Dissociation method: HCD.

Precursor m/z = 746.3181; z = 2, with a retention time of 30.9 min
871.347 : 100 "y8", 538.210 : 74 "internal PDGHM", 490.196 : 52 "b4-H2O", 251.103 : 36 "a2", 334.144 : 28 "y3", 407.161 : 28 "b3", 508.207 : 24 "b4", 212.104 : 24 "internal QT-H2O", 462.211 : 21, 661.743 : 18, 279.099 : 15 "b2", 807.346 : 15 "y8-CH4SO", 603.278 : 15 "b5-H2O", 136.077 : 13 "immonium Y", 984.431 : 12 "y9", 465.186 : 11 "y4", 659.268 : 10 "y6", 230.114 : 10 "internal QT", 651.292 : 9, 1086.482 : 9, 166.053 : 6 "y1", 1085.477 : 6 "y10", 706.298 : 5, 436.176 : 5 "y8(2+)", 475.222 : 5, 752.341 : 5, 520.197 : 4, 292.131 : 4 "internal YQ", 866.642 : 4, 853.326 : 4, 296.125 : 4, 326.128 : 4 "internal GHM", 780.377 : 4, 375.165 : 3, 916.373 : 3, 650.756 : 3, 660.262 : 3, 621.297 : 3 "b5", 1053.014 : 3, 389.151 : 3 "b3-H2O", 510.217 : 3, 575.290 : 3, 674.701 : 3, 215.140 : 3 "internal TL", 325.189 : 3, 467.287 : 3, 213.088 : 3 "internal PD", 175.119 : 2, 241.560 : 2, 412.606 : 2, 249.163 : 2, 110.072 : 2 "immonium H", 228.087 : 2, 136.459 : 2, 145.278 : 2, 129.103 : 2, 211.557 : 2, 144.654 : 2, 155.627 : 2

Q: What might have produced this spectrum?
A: DYQTLPDGHMPAM(+15.99)
Confidence in the match: 0.98

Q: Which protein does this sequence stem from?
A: Actin-binding LIM protein 1 (ABLIM1, O14639), residues 687 to 699.